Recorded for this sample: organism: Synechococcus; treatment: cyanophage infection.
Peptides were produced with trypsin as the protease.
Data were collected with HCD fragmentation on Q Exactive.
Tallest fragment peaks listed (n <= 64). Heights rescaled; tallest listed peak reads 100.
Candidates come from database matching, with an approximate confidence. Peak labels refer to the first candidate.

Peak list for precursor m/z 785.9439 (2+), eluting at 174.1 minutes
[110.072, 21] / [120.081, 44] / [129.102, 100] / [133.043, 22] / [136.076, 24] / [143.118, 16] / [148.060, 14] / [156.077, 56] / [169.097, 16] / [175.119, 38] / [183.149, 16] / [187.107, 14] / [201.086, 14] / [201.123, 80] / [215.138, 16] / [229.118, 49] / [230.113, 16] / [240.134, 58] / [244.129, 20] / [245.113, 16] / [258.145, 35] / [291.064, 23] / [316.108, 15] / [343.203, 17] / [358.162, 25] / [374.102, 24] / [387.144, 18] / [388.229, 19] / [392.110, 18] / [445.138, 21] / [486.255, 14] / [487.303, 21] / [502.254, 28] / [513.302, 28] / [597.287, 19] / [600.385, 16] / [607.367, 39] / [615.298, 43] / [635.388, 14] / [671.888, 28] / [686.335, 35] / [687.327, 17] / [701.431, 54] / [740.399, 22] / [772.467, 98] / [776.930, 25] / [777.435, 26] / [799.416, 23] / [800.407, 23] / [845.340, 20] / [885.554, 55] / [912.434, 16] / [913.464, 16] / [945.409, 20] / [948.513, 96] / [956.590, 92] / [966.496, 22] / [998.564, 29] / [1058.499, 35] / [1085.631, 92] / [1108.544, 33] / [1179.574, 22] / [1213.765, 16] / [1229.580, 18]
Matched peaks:
| m/z | ion |
|---|---|
| 175.119 | y1 +R |
| 388.229 | y3 +VN |
| 487.303 | y4 +V |
| 600.385 | y5 +L |
| 701.431 | y6 +T |
| 772.467 | y7 +A |
| 885.554 | y8 +L |
| 956.590 | y9 +A |
| 1085.631 | y10 +E |
| 607.367 | y11++ +K |
| 671.888 | y12++ +E |
| 229.118 | b2 +DI |
| 358.162 | b3 +E |
| 486.255 | b4 +K |
| 615.298 | b5 +E |
| 686.335 | b6 +A |
| 799.416 | b7 +L |
| 597.287 | b5-H2O |
| 201.123 | a2 |
| 777.435 | precursor-NH3++ |
| 201.086 | internal-EA |
| 215.138 | internal-TL |
| 240.134 | internal-EK-H2O |
| 258.145 | internal-EK |
Top candidate: DIEKEALATLVVNR (prob. 0.99)
Modifications: none | Chemical formula: C68H119N19O23 | Theoretical neutral mass: 1569.8726 Da | Measured neutral mass: 1569.873 Da | Stretches of unproven order: D1-I2, V12-N13